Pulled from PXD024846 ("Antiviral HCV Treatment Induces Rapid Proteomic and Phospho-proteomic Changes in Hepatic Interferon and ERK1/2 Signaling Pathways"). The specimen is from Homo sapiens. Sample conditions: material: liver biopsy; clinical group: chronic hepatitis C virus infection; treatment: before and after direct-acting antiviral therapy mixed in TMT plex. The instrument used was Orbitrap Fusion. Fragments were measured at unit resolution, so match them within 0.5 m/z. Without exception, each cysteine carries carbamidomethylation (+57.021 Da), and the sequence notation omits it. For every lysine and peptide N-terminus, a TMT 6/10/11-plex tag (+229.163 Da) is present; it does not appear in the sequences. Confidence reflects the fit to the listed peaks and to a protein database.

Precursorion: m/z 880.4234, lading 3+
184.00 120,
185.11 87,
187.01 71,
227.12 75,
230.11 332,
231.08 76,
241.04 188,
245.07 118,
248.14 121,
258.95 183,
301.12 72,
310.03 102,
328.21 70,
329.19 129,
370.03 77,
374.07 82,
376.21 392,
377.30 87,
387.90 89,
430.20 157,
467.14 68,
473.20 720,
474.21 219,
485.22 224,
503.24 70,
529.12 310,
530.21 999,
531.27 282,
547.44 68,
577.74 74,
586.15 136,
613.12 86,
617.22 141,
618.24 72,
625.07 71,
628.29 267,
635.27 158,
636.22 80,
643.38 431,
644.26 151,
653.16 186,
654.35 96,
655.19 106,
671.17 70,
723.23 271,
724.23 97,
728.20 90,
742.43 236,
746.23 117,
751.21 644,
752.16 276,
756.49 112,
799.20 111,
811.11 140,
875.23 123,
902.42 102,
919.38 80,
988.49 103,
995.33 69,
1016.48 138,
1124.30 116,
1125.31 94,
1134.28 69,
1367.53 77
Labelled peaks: 530.21 y3 | 473.20 y2 | 751.21 b5 | 643.38 y4 | 376.21 y1 | 531.27 y3 13C | 752.16 b5 13C | 723.23 a5 | 485.22 b3-98 | 474.21 y2 13C | 635.27 b11-98^2 | 644.26 y4 13C | 329.19 b1 | 1124.30 b8 | 756.49 y5 | 1125.31 b8 13C | 377.30 y1 13C | 1367.53 b11 | 301.12 a1 | 995.33 b7
Best hit: VSS[+79.9663]PAPM[+15.9949]EGGEEEEELLGPK
Assignment confidence: 85%
Also possible: VS[+79.9663]SPAPM[+15.9949]EGGEEEEELLGPK, 10%
Modified residues: phosphorylation on S3 and oxidation on M7 | Calculated mass: 2638.2491 Da | Precursor mass error: -0.3 ppm | Backbone bonds with an ion: 10 of 19 | Protein: AT-rich interactive domain-containing protein 1A (ARID1A, O14497)